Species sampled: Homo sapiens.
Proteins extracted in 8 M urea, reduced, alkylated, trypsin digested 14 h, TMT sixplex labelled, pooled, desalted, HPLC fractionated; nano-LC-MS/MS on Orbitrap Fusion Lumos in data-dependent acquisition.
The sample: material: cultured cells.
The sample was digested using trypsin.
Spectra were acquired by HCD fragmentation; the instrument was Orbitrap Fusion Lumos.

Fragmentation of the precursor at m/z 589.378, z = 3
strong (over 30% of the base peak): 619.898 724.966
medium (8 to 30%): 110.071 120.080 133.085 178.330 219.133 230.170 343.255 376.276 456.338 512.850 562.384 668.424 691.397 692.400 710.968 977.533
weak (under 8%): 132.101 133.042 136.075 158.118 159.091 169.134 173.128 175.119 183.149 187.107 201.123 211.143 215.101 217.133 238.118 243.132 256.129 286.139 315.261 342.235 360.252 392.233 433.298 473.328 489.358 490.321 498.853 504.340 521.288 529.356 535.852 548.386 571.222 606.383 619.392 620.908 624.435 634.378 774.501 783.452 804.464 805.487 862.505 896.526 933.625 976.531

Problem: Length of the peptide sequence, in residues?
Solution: Number of residues: 12.

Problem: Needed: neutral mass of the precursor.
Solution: 1765.112 Da [(m/z − 1.00728) × 3].

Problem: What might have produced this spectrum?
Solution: (tmt)-ILPNK(tmt)VDPLVSL
Confidence: 0.99

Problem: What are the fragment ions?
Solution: y1 at 132.101, LP-CO internal at 183.149, VS internal at 187.107, y2-H2O at 201.123, LP internal at 211.143, VD internal at 215.101, y2 at 219.133, cleaved tag at 230.170, a1 at 315.261, b1 at 343.255, b2 at 456.338, b5-NH3(2+) at 504.340, b5(2+) at 512.850, b6(2+) at 562.384, b7(2+) at 619.898, b8(2+) at 668.424, b9(2+) at 724.966, b10(2+) at 774.501, PNK(tmt)VD internal at 783.452

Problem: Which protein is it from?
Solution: 26S proteasome regulatory subunit 8 (PSMC5, P62195), residues 126 to 137.

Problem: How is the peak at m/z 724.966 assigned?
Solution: At m/z 724.966 the ion is b9(2+), which denotes the first 9 residues (ILPNKVDPL), charge 2+.

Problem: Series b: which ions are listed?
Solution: b1, b2, b5, b6, b7, b8, b9 and b10.